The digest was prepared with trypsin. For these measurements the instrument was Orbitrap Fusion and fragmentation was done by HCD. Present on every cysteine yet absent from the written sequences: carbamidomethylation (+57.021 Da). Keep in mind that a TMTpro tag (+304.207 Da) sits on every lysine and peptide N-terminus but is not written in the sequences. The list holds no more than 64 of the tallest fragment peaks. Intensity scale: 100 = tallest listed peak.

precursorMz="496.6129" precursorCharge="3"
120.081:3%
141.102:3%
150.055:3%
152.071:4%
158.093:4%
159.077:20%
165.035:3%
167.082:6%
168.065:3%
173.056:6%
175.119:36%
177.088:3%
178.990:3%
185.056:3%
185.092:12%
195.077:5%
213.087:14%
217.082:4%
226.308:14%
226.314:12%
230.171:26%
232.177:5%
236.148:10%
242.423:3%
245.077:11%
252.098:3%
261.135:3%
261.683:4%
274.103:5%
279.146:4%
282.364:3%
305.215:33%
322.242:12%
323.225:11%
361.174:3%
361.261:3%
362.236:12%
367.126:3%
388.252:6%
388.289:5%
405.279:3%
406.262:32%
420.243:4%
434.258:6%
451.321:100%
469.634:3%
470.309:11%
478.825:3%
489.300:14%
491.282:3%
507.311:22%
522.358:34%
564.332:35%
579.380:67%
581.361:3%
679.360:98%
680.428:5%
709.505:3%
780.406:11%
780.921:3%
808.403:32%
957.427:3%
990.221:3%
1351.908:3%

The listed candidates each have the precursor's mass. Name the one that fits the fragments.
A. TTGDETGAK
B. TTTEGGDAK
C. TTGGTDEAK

(A)
Matched ions (b and y): 10 for A, 5 for B and 6 for C.

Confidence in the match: very high
Peak assignments:
m/z 451.321: y1
m/z 522.358: y2
m/z 261.683: y2^2+
m/z 579.380: y3
m/z 680.428: y4
m/z 406.262: b1
m/z 507.311: b2
m/z 564.332: b3
m/z 679.360: b4
m/z 808.403: b5
m/z 489.300: b2-H2O
m/z 780.406: a5
m/z 159.077: int TG
m/z 173.056: int GD
m/z 217.082: int DE-CO
m/z 245.077: int DE
m/z 274.103: int TGD
m/z 305.215: tag ion